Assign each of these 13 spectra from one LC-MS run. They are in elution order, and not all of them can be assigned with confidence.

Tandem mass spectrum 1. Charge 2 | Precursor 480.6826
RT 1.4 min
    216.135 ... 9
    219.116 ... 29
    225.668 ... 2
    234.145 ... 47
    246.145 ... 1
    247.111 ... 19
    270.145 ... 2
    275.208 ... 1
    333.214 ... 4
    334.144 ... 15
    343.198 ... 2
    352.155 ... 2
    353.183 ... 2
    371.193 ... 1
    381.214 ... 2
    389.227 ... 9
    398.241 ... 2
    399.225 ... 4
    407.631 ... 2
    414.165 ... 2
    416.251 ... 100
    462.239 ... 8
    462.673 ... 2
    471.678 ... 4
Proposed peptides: no peptide assigned

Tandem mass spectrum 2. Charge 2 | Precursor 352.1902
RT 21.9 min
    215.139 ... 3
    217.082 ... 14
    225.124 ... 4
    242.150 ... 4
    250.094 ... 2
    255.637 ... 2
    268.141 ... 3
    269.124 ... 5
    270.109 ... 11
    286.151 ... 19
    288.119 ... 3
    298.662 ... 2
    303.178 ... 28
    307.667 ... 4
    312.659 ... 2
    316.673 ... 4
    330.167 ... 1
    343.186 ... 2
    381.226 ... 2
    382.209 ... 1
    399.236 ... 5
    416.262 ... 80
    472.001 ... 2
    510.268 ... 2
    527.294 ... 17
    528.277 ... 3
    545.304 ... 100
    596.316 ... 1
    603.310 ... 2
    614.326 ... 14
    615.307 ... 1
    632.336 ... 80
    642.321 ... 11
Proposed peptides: {"ASELGAR": 0.50, "ASEIGAR": 0.50}
The sequence fits with Ile and with Leu.
Labelled peaks (best match): 303.178 [y3]; 416.262 [y4]; 545.304 [y5]; 632.336 [y6]; 316.673 [y6(2+)]; 288.119 [b3]; 286.151 [y3-NH3]; 399.236 [y4-NH3]; 527.294 [y5-H2O]; 528.277 [y5-NH3]; 614.326 [y6-H2O]; 615.307 [y6-NH3]; 307.667 [y6-H2O(2+)]; 270.109 [b3-H2O]; 343.186 [precursor-H2O(2+)]; 217.082 [int SE]; 242.150 [int LGA]; 330.167 [int SEL]

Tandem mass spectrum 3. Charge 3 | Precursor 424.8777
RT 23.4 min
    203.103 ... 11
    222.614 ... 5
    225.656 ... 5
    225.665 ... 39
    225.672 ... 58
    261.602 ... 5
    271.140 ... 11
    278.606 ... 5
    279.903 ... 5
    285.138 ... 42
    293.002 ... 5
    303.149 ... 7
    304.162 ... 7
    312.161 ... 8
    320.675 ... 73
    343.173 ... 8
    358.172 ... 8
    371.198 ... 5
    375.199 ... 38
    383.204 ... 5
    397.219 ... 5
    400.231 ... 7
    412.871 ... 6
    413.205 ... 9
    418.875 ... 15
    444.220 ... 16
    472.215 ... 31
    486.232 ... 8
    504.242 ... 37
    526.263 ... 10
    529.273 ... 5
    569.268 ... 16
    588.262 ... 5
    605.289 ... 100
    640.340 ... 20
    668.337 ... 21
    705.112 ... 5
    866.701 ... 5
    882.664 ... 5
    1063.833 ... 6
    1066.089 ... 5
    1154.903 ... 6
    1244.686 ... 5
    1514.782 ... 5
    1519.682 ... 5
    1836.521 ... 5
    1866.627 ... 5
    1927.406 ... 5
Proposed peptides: {"GEREPVTEAER": 0.99}
Error: +0.5 ppm; Bond coverage: 7 of 10
Labelled peaks: 304.162 [y2]; 375.199 [y3]; 504.242 [y4]; 605.289 [y5]; 303.149 [y5(2+)]; 343.173 [b3]; 472.215 [b4]; 569.268 [b5]; 285.138 [b5(2+)]; 668.337 [b6]; 358.172 [y3-NH3]; 486.232 [y4-H2O]; 588.262 [y5-NH3]; 444.220 [a4]; 640.340 [a6]; 418.875 [precursor-H2O(3+)]; 383.204 [int REP]

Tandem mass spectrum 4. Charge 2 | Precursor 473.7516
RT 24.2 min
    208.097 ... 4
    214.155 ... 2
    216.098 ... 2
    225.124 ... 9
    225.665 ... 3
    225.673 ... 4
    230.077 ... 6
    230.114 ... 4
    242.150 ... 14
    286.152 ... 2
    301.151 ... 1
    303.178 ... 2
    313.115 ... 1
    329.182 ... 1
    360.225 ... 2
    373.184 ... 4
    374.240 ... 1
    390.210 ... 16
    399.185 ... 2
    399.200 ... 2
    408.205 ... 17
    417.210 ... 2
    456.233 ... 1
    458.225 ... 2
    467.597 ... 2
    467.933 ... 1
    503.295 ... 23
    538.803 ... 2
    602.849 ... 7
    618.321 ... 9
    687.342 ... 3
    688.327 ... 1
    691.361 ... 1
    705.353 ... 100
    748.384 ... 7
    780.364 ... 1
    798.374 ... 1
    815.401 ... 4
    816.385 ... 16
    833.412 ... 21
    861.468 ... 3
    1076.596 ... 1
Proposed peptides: {"IQSDISQR": 0.99}
Error: +0.7 ppm; Bond coverage: 6 of 7
Labelled peaks: 303.178 [y2]; 390.210 [y3]; 503.295 [y4]; 618.321 [y5]; 705.353 [y6]; 833.412 [y7]; 417.210 [y7(2+)]; 242.150 [b2]; 329.182 [b3]; 286.152 [y2-NH3]; 373.184 [y3-NH3]; 301.151 [y5-NH3(2+)]; 687.342 [y6-H2O]; 688.327 [y6-NH3]; 815.401 [y7-H2O]; 816.385 [y7-NH3]; 408.205 [y7-H2O(2+)]; 225.124 [b2-NH3]; 214.155 [a2]; 216.098 [int QS]

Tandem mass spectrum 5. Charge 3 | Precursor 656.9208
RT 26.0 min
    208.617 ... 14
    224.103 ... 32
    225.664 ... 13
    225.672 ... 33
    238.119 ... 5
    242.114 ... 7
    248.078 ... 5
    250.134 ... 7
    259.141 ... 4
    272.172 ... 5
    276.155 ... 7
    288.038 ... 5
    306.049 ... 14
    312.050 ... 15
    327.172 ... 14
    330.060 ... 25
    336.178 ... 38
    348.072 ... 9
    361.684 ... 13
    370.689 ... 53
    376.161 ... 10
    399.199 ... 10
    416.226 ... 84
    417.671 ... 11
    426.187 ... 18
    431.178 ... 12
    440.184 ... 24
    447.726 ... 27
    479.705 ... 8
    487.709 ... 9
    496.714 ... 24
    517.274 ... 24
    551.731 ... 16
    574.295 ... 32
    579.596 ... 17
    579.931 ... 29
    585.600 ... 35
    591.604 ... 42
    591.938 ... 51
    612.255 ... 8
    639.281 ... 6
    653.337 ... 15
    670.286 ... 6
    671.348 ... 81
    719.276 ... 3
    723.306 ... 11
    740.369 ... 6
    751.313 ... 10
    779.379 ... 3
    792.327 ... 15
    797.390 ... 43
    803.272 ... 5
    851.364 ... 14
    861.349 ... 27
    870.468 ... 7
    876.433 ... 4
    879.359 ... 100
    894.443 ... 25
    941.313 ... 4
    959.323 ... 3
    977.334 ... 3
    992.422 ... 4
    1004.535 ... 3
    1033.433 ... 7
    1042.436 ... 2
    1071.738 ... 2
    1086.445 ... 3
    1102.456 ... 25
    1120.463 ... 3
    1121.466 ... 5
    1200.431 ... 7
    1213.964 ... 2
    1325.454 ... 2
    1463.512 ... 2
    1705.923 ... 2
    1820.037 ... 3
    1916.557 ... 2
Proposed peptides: {"S[+79.9663]GDRSGYSSPGS[+79.9663]PGTPGSR": 0.40, "SGDRSGYS[+79.9663]SPGS[+79.9663]PGTPGSR": 0.25, "SGDRSGYSS[+79.9663]PGS[+79.9663]PGTPGSR": 0.15, "SGDRS[+79.9663]GYSSPGS[+79.9663]PGTPGSR": 0.15}
The peaks do not settle the modification site.
From protein: Microtubule-associated protein tau (MAPT, P10636)
Labelled peaks (best match): 416.226 [y4]; 208.617 [y4(2+)]; 517.274 [y5]; 259.141 [y5(2+)]; 574.295 [y6]; 671.348 [y7]; 336.178 [y7(2+)]; 992.422 [y10]; 496.714 [y10(2+)]; 803.272 [b7]; 977.334 [b9]; 399.199 [y4-NH3]; 250.134 [y5-H2O(2+)]; 653.337 [y7-H2O]; 327.172 [y7-H2O(2+)]; 740.369 [y8-H3PO4]; 370.689 [y8-H3PO4(2+)]; 797.390 [y9-H3PO4]; 894.443 [y10-H3PO4]; 447.726 [y10-H3PO4(2+)]; 487.709 [y10-H2O(2+)]; 792.327 [b8-H3PO4]; 879.359 [b9-H3PO4]; 959.323 [b9-H2O]; 440.184 [b9-H3PO4(2+)]; 1033.433 [b11-H3PO4]; 1200.431 [b12-H3PO4]; 224.103 [int SPG-H2O]; 242.114 [int SPG]

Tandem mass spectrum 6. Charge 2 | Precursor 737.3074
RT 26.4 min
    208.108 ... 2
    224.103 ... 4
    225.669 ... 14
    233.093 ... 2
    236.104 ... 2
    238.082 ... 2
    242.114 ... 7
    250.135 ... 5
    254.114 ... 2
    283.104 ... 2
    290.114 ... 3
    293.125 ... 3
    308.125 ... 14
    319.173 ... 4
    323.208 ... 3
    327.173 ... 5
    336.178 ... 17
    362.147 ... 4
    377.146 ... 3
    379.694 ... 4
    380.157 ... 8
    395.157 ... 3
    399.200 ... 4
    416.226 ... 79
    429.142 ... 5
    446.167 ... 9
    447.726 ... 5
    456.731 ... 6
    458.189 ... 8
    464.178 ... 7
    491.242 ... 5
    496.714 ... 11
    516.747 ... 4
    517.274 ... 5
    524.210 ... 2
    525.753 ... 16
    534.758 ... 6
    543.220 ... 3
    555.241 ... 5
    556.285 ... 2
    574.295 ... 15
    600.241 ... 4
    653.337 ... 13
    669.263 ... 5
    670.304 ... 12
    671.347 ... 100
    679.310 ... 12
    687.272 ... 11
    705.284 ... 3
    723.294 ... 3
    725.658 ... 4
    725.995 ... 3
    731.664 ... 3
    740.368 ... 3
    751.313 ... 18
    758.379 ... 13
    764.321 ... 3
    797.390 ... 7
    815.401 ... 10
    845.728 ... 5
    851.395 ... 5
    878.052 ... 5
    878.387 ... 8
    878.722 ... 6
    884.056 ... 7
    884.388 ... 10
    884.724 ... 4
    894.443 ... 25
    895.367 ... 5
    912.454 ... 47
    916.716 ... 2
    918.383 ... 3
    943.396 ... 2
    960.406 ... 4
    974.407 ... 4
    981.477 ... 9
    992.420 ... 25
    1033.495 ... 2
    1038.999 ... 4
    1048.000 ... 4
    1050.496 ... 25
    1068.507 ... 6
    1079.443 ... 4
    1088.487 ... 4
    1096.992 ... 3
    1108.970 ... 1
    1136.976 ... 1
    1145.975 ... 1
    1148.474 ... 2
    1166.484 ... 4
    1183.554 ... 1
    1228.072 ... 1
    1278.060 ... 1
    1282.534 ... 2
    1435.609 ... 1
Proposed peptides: {"SGYSS[+79.9663]PGSPGTPGSR": 0.95}
Error: +4.7 ppm; Bond coverage: 10 of 14; From protein: Microtubule-associated protein tau (MAPT, P10636)
Labelled peaks: 319.173 [y3]; 416.226 [y4]; 517.274 [y5]; 574.295 [y6]; 671.347 [y7]; 336.178 [y7(2+)]; 758.379 [y8]; 379.694 [y8(2+)]; 815.401 [y9]; 912.454 [y10]; 456.731 [y10(2+)]; 1079.443 [y11]; 1166.484 [y12]; 308.125 [b3]; 395.157 [b4]; 399.200 [y4-NH3]; 556.285 [y6-H2O]; 653.337 [y7-H2O]; 327.173 [y7-H2O(2+)]; 740.368 [y8-H2O]; 797.390 [y9-H2O]; 894.443 [y10-H2O]; 447.726 [y10-H2O(2+)]; 981.477 [y11-H3PO4]; 491.242 [y11-H3PO4(2+)]; 1068.507 [y12-H3PO4]; 1148.474 [y12-H2O]; 534.758 [y12-H3PO4(2+)]; 290.114 [b3-H2O]; 377.146 [b4-H2O]; 464.178 [b5-H3PO4]; 705.284 [b8-H3PO4]; 960.406 [b11-H3PO4]; 224.103 [int PGS-H2O]; 242.114 [int PGS]

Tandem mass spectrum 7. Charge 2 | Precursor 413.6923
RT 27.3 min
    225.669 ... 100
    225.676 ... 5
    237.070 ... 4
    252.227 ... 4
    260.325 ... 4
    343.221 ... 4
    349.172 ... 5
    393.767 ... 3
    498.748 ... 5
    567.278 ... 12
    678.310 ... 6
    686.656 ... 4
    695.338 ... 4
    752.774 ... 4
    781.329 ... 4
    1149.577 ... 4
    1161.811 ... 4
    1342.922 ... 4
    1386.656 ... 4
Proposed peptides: {"MQAFSDK": 0.85}
Error: +1.2 ppm; Bond coverage: 3 of 6
Labelled peaks: 349.172 [y3]; 567.278 [y5]; 695.338 [y6]; 678.310 [y6-NH3]

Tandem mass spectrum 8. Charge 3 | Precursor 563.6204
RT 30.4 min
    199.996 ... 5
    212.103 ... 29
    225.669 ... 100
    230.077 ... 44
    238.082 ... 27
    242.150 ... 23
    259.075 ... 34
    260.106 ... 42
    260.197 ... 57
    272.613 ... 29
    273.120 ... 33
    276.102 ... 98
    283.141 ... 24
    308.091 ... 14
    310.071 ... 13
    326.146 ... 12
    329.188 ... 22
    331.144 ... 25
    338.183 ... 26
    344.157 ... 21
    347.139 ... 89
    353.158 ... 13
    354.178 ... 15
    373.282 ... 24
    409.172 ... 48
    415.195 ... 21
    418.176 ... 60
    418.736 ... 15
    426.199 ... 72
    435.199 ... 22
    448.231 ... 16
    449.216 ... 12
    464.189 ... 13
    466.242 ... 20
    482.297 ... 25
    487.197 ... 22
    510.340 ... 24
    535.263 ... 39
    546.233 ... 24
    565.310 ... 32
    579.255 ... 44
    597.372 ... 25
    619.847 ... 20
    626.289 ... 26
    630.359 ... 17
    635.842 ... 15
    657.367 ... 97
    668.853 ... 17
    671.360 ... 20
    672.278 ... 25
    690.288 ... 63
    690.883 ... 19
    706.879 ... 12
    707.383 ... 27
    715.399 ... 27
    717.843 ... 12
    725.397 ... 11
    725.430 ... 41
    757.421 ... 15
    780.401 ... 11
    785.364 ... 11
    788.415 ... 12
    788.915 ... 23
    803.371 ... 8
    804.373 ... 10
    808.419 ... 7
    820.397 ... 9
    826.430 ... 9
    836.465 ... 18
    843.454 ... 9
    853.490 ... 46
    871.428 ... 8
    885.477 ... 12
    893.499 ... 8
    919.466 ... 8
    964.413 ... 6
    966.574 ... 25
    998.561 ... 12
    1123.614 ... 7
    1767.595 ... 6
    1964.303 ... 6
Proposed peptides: unidentified

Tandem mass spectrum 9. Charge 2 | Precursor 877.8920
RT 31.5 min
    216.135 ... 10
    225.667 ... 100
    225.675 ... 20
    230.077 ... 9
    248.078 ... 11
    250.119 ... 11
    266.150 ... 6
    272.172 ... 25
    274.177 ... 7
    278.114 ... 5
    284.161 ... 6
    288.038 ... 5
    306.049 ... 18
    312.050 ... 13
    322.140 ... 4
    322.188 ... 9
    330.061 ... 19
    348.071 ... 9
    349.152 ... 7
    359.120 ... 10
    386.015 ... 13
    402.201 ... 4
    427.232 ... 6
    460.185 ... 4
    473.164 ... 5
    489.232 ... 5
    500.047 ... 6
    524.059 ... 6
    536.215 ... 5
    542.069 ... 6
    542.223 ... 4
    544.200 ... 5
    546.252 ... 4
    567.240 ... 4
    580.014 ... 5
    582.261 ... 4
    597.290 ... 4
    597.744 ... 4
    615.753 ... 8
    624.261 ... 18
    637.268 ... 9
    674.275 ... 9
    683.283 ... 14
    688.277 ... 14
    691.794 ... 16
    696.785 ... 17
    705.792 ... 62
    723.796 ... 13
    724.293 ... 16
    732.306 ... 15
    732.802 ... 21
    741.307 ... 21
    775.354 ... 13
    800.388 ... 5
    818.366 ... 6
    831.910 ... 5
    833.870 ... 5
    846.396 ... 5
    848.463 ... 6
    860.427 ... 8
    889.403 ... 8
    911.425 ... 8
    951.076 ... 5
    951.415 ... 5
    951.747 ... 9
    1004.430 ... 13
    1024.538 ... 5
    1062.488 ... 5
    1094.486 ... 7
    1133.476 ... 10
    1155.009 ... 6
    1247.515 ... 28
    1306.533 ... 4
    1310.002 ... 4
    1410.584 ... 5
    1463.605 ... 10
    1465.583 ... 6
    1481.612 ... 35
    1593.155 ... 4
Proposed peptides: not identified

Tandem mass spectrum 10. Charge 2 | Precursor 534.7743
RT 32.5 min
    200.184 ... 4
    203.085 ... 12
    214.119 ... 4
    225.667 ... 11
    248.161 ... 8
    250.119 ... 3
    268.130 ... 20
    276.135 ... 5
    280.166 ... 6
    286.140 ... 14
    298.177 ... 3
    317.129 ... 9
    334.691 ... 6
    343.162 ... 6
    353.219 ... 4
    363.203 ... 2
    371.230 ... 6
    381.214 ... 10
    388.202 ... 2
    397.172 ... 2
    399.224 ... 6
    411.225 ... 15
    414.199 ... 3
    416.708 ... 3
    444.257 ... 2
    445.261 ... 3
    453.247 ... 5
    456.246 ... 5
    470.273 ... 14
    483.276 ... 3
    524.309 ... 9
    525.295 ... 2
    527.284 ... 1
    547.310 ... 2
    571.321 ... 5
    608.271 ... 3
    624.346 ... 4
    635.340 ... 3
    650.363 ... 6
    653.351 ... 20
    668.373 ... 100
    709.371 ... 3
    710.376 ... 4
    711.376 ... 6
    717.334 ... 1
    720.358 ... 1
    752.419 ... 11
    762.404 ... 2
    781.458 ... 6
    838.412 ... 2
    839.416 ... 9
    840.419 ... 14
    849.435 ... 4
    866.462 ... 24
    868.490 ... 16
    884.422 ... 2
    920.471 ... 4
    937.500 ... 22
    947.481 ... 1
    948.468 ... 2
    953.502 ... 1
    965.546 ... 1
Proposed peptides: {"MANVEIYTK": 0.99}
Error: +1.8 ppm; Bond coverage: 7 of 8
Labelled peaks: 248.161 [y2]; 411.225 [y3]; 524.309 [y4]; 653.351 [y5]; 752.419 [y6]; 866.462 [y7]; 937.500 [y8]; 203.085 [b2]; 317.129 [b3]; 635.340 [y5-H2O]; 849.435 [y7-NH3]; 920.471 [y8-NH3]; 343.162 [int NVE]; 414.199 [int ANVE]; 456.246 [int NVEI]

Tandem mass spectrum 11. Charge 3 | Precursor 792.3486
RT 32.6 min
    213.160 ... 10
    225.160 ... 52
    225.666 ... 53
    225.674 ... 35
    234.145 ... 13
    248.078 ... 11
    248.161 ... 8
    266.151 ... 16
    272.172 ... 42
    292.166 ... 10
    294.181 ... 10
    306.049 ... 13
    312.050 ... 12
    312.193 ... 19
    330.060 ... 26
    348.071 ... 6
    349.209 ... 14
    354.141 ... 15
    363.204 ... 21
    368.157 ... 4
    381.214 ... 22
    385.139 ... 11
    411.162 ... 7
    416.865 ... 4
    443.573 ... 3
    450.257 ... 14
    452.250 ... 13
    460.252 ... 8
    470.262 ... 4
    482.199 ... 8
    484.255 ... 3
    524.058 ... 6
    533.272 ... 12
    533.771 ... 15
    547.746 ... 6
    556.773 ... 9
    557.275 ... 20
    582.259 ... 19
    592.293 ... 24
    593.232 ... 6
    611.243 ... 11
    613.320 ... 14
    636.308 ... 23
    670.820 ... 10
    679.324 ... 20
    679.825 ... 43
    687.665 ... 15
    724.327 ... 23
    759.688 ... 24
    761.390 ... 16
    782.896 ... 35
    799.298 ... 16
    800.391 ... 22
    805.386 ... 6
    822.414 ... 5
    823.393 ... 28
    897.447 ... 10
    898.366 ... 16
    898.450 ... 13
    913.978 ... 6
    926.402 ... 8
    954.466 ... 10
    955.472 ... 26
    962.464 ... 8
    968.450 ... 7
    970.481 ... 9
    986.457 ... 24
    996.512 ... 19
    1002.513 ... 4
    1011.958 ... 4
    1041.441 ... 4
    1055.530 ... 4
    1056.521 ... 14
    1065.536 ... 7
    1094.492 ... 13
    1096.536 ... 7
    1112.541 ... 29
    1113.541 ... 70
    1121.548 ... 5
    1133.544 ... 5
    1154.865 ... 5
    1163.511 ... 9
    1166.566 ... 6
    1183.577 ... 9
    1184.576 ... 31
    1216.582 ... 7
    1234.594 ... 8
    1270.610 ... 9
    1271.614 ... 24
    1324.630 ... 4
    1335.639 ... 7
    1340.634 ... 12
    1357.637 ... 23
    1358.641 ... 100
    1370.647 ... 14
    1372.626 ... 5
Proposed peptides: {"TDHGAEIVYKS[+79.9663]PVVS[+79.9663]GDTSPR": 0.80, "TDHGAEIVYKS[+79.9663]PVVSGDTS[+79.9663]PR": 0.15}
The peaks do not settle the modification site.
From protein: Microtubule-associated protein tau (MAPT, P10636)
Labelled peaks (best match): 272.172 [y2]; 460.252 [y4]; 799.298 [y7]; 898.366 [y8]; 1094.492 [y10]; 547.746 [y10(2+)]; 354.141 [b3]; 411.162 [b4]; 482.199 [b5]; 611.243 [b6]; 724.327 [b7]; 823.393 [b8]; 986.457 [b9]; 800.391 [y8-H3PO4]; 996.512 [y10-H3PO4]; 1163.511 [y11-H3PO4]; 582.259 [y11-H3PO4(2+)]; 962.464 [y18-H3PO4(2+)]; 593.232 [b6-H2O]; 805.386 [b8-H2O]; 968.450 [b9-H2O]; 1096.536 [b10-H2O]; 1183.577 [b11-H3PO4]; 592.293 [b11-H3PO4(2+)]; 759.688 [precursor-H3PO4(3+)]

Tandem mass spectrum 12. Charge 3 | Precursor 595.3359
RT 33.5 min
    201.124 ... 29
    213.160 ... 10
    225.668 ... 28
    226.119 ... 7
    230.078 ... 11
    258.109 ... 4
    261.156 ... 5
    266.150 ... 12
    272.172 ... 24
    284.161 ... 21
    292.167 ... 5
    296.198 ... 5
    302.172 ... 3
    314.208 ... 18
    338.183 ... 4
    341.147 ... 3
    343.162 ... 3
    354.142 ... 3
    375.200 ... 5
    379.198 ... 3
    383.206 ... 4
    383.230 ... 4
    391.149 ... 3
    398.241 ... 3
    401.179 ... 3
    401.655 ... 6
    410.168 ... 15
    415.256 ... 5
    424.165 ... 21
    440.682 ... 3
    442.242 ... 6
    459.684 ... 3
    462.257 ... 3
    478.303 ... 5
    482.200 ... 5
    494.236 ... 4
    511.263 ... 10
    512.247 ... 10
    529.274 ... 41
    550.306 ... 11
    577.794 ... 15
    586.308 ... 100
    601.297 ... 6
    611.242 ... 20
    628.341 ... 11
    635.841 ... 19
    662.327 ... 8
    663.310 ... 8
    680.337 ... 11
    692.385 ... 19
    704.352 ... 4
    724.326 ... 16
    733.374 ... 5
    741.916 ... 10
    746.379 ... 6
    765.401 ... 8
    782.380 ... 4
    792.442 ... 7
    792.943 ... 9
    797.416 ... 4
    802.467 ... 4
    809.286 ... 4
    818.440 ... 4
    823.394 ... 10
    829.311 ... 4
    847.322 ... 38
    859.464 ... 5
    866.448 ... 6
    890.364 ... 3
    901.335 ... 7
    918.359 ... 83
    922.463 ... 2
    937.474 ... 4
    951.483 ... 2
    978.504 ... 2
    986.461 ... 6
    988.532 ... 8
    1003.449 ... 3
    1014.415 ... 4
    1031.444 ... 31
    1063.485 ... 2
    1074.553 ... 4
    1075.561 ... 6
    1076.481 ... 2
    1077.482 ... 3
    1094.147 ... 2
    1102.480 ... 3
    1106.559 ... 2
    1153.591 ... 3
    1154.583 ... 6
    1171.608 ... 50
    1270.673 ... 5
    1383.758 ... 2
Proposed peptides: {"VTTVLVPSQLQDKNNK": 0.99}
Error: +1.1 ppm; Bond coverage: 10 of 15
Labelled peaks: 261.156 [y2]; 375.200 [y3]; 746.379 [y6]; 859.464 [y7]; 1074.553 [y9]; 1171.608 [y10]; 586.308 [y10(2+)]; 1270.673 [y11]; 635.841 [y11(2+)]; 1383.758 [y12]; 692.385 [y12(2+)]; 741.916 [y13(2+)]; 792.442 [y14(2+)]; 201.124 [b2]; 302.172 [b3]; 601.297 [y5-NH3]; 1153.591 [y10-H2O]; 1154.583 [y10-NH3]; 577.794 [y10-NH3(2+)]; 284.161 [b3-H2O]; 383.230 [b4-H2O]; 296.198 [int TVL-H2O]; 314.208 [int TVL]; 415.256 [int TTVL]; 792.943 [y14(2+) M+1]

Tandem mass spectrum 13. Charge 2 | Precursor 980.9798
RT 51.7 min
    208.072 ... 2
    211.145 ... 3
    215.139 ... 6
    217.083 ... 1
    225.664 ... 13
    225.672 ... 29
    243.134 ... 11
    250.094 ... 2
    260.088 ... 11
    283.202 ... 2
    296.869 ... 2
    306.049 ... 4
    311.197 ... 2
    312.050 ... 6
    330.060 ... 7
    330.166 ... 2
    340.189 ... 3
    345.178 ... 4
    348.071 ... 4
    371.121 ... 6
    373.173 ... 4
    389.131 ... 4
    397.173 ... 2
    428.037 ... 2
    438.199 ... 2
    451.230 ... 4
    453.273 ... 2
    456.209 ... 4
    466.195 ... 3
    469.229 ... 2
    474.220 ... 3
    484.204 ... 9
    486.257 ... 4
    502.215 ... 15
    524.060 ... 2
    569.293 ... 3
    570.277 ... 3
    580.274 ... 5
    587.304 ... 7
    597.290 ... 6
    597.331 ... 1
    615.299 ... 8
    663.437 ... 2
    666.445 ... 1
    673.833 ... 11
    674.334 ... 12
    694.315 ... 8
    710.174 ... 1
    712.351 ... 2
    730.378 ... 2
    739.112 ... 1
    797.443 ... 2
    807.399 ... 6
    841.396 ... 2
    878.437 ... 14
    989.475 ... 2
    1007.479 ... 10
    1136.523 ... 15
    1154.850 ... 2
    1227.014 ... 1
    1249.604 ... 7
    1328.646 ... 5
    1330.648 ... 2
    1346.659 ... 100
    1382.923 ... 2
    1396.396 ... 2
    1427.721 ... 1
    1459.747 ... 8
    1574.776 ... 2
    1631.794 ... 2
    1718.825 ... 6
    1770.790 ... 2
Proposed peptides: {"LESGDLPLEEALNEFER": 0.99}
Error: +1.3 ppm; Bond coverage: 13 of 16
Labelled peaks: 451.230 [y3]; 580.274 [y4]; 694.315 [y5]; 807.399 [y6]; 878.437 [y7]; 1007.479 [y8]; 1136.523 [y9]; 1249.604 [y10]; 1346.659 [y11]; 673.833 [y11(2+)]; 1459.747 [y12]; 730.378 [y12(2+)]; 1574.776 [y13]; 1631.794 [y14]; 1718.825 [y15]; 243.134 [b2]; 330.166 [b3]; 502.215 [b5]; 615.299 [b6]; 712.351 [b7]; 989.475 [y8-H2O]; 1328.646 [y11-H2O]; 484.204 [b5-H2O]; 597.290 [b6-H2O]; 215.139 [a2]; 474.220 [a5]; 587.304 [a6]; 211.145 [int LP]; 217.083 [int ES]; 260.088 [int SGD]; 340.189 [int PLE]; 373.173 [int SGDL]; 389.131 [int ESGD]; 453.273 [int LPLE]; 469.229 [int PLEE]; 674.334 [y11(2+) M+1]

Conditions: The sample was digested using trypsin. Acquired on Orbitrap Exploris 480 with HCD.